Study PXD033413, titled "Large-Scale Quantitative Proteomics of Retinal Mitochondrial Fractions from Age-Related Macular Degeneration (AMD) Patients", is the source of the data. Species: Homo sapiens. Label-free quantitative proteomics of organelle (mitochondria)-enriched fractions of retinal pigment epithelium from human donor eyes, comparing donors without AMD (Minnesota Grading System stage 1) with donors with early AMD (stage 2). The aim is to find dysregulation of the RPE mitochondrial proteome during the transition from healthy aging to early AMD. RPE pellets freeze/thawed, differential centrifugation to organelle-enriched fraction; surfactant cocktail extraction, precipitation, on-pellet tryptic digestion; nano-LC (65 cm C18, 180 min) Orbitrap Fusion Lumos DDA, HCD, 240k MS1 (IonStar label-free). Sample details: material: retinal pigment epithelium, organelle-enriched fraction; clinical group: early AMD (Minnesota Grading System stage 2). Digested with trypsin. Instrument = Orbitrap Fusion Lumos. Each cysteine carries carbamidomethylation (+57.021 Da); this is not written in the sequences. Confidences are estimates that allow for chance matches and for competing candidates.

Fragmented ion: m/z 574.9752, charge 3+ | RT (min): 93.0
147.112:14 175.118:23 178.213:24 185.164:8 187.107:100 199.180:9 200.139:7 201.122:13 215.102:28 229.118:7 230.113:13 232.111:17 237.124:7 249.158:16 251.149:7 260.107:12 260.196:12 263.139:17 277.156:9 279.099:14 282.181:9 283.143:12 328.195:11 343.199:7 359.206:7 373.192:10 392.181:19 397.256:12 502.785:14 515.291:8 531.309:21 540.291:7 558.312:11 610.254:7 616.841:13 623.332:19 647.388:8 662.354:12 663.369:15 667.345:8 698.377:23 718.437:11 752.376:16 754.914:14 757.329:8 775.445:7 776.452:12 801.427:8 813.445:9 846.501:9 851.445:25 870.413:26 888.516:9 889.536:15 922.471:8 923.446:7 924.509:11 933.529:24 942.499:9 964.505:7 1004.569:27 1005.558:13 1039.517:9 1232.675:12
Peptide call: DVIYDIASQAHLHLK - firm, 99%
Modified residues: none; Backbone bonds with an ion: 10 of 14; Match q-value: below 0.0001; From protein: NADH dehydrogenase (ubiquinone) complex I, assembly factor 6 (NDUFAF6, Q330K2); Taxon: Homo sapiens; Neutral mass: 1721.904 Da
Assigned peaks:
147.112  y1
260.196  y2
397.256  y3
718.437  y6
846.501  y7
933.529  y8
1004.569  y9
502.785  y9++
1232.675  y11
616.841  y11++
698.377  y12++
754.914  y13++
215.102  b2
187.107  a2
392.181  int(IYD)